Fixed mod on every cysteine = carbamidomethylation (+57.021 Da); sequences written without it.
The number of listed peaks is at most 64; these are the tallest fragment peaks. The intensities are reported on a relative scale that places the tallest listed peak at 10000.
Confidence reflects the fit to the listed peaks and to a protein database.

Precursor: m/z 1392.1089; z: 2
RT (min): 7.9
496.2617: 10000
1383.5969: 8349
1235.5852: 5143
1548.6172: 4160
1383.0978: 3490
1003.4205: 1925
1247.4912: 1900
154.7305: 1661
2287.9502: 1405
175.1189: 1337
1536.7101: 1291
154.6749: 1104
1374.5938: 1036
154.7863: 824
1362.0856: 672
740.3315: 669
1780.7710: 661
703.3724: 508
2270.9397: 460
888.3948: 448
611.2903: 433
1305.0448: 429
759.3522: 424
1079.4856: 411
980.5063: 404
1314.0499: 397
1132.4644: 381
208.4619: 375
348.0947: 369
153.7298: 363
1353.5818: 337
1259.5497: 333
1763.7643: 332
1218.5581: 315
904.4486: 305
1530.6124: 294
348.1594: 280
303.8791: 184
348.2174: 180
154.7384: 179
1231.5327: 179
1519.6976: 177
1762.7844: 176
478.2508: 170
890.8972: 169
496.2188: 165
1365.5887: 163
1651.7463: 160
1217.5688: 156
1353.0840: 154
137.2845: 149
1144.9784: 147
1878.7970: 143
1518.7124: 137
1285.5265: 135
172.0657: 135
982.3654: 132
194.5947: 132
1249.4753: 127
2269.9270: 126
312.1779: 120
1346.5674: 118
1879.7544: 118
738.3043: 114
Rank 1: HQGHGIEEDEDVSDGHHHRDPSHR
Posterior probability: 98%
Also possible: none
Calculated mass: 2782.1941 Da
Cleavages seen: 13 of 23
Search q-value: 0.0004
Taxon: Homo sapiens
Order not fixed by the main ion series: H1-Q2, G3-E7, S13-D14, G15-H17, H18-R19, P21-S22
Assigned peaks:
175.1189: y(1)
312.1779: y(2)
478.2508: y(4)-H2O
496.2617: y(4)
611.2903: y(5)
759.3522: b(7)
888.3948: b(8)
890.8972: y(15)++
904.4486: y(7)
1003.4205: b(9)
1132.4644: b(10)
1217.5688: y(10)-H2O
1218.5581: y(10)-NH3
1235.5852: y(10)
1247.4912: b(11)
1259.5497: y(22)++
1305.0448: b(23)++
1346.5674: b(12)
1383.0978: p-H2O++
1383.5969: p-NH3++
1518.7124: y(13)-H2O
1519.6976: y(13)-NH3
1530.6124: b(14)-H2O
1536.7101: y(13)
1548.6172: b(14)
1651.7463: y(14)
1762.7844: y(15)-H2O
1763.7643: y(15)-NH3
1780.7710: y(15)
1878.7970: y(16)-NH3
1879.7544: b(17)
2269.9270: b(20)-H2O
2287.9502: b(20)

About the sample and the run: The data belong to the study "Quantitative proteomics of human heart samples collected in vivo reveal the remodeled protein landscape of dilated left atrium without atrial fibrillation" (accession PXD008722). The sample was taken from Homo sapiens. Experimental condition: material: right atrium biopsy; clinical group: mitral valve regurgitation; fraction: 5. Protease for the digest: trypsin. How were the spectra acquired? On Q Exactive, using HCD.